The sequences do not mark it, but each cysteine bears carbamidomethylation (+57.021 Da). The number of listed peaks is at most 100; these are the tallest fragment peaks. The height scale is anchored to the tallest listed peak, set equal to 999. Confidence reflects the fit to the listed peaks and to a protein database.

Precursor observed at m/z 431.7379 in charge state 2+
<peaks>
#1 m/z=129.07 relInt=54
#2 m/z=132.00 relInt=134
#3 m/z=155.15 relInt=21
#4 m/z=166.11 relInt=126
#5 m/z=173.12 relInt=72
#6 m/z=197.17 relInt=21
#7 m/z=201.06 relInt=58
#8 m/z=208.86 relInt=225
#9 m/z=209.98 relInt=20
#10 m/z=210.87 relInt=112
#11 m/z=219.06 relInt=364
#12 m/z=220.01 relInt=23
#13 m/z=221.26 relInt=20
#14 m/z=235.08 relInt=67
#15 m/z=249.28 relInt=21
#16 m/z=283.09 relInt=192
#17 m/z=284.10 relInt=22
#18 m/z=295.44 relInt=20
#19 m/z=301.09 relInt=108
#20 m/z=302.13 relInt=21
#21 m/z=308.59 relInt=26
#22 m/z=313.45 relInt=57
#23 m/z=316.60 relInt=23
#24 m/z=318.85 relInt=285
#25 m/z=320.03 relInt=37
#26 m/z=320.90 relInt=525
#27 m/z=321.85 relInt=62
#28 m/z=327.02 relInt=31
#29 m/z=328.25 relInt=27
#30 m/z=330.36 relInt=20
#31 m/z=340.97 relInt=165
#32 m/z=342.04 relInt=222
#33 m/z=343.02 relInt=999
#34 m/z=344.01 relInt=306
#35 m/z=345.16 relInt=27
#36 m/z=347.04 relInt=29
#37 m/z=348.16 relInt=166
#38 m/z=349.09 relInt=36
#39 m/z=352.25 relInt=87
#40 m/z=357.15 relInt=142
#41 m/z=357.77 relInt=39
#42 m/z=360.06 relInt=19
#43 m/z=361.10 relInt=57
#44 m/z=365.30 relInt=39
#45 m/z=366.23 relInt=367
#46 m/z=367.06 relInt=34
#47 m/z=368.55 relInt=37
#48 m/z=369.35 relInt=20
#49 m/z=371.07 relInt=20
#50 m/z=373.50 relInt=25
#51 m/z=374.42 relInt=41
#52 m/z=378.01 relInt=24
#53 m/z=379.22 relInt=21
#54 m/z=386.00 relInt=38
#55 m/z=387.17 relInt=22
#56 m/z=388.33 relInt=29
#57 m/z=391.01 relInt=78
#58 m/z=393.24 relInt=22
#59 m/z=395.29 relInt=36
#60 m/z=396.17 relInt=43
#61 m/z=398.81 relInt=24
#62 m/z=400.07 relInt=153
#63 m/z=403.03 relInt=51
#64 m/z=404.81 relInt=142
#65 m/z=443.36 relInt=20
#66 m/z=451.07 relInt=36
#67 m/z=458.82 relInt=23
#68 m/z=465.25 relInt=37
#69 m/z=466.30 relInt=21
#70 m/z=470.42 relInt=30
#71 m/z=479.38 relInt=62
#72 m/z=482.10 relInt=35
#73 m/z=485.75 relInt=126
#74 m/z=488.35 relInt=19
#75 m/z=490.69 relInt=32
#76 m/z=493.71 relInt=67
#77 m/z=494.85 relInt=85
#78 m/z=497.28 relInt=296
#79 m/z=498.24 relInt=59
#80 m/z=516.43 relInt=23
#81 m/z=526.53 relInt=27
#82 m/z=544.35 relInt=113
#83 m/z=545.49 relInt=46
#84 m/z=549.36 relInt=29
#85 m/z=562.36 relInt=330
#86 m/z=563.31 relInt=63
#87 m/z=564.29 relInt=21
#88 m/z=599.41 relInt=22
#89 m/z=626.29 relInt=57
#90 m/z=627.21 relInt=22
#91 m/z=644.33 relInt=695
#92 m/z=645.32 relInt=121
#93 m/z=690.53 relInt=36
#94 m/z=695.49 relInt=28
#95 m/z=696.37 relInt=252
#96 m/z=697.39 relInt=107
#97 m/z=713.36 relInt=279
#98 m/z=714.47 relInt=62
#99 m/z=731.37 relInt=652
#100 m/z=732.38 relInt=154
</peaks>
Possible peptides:
#1 DGKPVFSL | near certain
Modified residues: none; Elemental formula: C40H63N9O12; Error: +1.9 ppm; Cleavages seen: 6 of 7; Protein: Putative holocytochrome-c synthase (SPBC26H8.12, O74794); Protein positions: 342-349; Taxon: Schizosaccharomyces pombe; Order not fixed by the main ion series: D1-G2
Interpreted peaks:
132.00,y1
219.06,y2
366.23,y3
465.25,y4
562.36,y5
173.12,b2
301.09,b3
497.28,b5
644.33,b6
731.37,b7
348.16,y3-H2O
544.35,y5-H2O
283.09,b3-H2O
626.29,b6-H2O
713.36,b7-H2O
367.06,y3 isotope
498.24,b5 isotope
545.49,y5-H2O isotope
563.31,y5 isotope
645.32,b6 isotope
714.47,b7-H2O isotope
732.38,b7 isotope

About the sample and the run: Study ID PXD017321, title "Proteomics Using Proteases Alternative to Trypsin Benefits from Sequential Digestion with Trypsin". The sample was obtained from Schizosaccharomyces pombe OY26. Conditions of this sample: strain: oy26; material: whole cell lysate; extract: in-gel digest with AspN. Enzymatic digestion was performed using Asp-N. MS instrument: LTQ Orbitrap Elite | fragmentation: CID. Low-resolution MS/MS; allow 0.5 m/z on fragment masses.